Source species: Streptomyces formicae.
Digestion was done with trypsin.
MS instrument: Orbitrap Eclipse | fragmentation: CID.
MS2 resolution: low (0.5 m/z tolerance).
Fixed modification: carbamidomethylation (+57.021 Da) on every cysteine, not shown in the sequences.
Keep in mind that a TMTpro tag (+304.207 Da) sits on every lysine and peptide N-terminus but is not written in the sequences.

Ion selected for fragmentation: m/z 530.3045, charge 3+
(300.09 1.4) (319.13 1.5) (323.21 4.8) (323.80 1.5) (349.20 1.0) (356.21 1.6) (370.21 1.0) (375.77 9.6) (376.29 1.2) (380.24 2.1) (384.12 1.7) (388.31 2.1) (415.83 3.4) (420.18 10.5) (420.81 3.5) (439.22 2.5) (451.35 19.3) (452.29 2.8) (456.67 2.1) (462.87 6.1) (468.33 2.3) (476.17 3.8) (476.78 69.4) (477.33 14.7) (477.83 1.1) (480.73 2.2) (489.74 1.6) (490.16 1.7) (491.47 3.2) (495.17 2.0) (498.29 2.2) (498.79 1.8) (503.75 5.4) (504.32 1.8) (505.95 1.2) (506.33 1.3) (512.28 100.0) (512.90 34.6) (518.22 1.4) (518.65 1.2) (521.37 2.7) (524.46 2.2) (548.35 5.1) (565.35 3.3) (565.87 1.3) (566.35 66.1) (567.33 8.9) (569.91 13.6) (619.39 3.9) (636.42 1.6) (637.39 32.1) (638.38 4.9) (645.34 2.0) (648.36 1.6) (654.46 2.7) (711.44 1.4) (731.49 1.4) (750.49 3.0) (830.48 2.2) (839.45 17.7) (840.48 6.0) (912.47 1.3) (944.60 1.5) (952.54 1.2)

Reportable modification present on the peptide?
Negative.

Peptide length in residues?
Number of residues: 8.

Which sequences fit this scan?
WYGQLADK [very high]

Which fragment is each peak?
b6++ 512.28
b5++ 476.78
y2 566.35
y3 637.39
y1 451.35
b4 839.45
b7++ 569.91
b4++ 420.18
y4++ 375.77
y2 isotope 567.33
b4 isotope 840.48
y2-H2O 548.35
y3 isotope 638.38
y3-H2O 619.39
y4 750.49
y1 isotope 452.29
b2 654.46

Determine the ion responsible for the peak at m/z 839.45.
The ion b4 accounts for m/z 839.45: the first 4 residues (WYGQ), charge 1+.

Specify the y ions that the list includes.
y1, y2, y3 and y4.

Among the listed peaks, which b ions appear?
b2, b4, b5, b6 and b7.